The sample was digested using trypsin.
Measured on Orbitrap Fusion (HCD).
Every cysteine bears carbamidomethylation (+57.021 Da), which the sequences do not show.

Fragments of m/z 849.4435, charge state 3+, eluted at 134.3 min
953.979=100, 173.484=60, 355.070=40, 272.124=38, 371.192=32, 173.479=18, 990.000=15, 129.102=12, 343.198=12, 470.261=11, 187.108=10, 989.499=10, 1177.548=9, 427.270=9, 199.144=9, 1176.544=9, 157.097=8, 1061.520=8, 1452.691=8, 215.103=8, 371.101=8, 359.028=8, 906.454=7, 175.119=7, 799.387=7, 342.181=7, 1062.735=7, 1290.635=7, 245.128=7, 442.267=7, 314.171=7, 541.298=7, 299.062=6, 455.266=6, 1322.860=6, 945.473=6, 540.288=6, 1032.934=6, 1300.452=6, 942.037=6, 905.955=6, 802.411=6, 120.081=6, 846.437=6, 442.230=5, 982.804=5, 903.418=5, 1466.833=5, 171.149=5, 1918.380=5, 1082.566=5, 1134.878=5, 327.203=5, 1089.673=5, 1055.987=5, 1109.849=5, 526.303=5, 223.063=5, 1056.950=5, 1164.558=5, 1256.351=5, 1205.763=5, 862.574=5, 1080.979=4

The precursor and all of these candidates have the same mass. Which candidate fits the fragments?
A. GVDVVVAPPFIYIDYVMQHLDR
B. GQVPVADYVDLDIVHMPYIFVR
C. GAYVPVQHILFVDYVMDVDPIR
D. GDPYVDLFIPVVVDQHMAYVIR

Best fit: A
In terms of matched b and y ions, the counts are 12 for A, 1 for B, 1 for C and 1 for D.

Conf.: 0.99
Fragment ions:
ion	m/z
y1	175.119
y4	540.288
y6	799.387
y8	1061.520
y9	1176.544
y11	1452.691
y15++	953.979
y16++	989.499
b2	157.097
b3	272.124
b4	371.192
b5	470.261
y15-NH3++	945.473
a2	129.102
a4	343.198
a5	442.267
internal VDV	314.171
internal PPF	342.181
internal PPFI	455.266
imm. F	120.081
y16++ isotope	990.000
y9 isotope	1177.548